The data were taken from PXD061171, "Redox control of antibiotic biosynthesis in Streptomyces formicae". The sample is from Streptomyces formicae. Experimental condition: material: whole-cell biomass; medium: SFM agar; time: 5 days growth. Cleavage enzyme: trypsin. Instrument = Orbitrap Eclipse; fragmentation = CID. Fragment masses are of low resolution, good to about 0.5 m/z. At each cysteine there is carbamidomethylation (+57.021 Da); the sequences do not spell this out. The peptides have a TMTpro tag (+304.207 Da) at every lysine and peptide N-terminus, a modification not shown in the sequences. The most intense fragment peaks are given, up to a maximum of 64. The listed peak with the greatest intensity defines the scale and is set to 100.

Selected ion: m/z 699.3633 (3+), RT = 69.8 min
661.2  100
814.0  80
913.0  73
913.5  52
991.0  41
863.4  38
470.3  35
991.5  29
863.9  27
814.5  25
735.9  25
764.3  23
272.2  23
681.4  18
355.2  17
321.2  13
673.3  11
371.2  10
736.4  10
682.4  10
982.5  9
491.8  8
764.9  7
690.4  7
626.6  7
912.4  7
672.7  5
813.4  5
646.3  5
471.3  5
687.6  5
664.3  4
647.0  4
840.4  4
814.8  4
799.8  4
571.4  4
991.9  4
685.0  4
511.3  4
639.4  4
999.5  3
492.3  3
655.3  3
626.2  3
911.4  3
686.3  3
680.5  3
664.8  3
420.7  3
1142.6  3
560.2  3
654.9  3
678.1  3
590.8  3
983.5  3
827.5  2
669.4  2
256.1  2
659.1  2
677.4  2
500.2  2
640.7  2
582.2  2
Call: TTDFAAACEQAGVVVRP, probability 0.90
Molecular formula: C84[13C]7H147N23[15N]2O29S | Explained intensity: 46% | Bond coverage: 10 of 16 | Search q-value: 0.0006
Assignments:
661.2  100 n/a
814.0  80 b13²⁺
913.0  73 b15²⁺
913.5  52 n/a
991.0  41 b16²⁺
863.4  38 b14²⁺
470.3  35 y4
991.5  29 n/a
863.9  27 n/a
814.5  25 n/a
735.9  25 b11²⁺
764.3  23 b12²⁺
272.2  23 y2
681.4  18 n/a
355.2  17 n/a
321.2  13 n/a
673.3  11 n/a
371.2  10 y3
736.4  10 n/a
682.4  10 n/a
982.5  9 b7
491.8  8 b7²⁺
764.9  7 n/a
690.4  7 n/a
626.6  7 n/a
912.4  7 n/a
672.7  5 n/a
813.4  5 n/a
646.3  5 n/a
471.3  5 y4+i
687.6  5 n/a
664.3  4 y13²⁺
647.0  4 n/a
840.4  4 b5
814.8  4 n/a
799.8  4 n/a
571.4  4 n/a
991.9  4 n/a
685.0  4 n/a
511.3  4 n/a
639.4  4 n/a
999.5  3 n/a
492.3  3 n/a
655.3  3 n/a
626.2  3 n/a
911.4  3 n/a
686.3  3 n/a
680.5  3 n/a
664.8  3 n/a
420.7  3 n/a
1142.6  3 b8
560.2  3 n/a
654.9  3 n/a
678.1  3 n/a
590.8  3 n/a
983.5  3 b7+i
827.5  2 n/a
669.4  2 n/a
256.1  2 n/a
659.1  2 n/a
677.4  2 n/a
500.2  2 n/a
640.7  2 n/a
582.2  2 n/a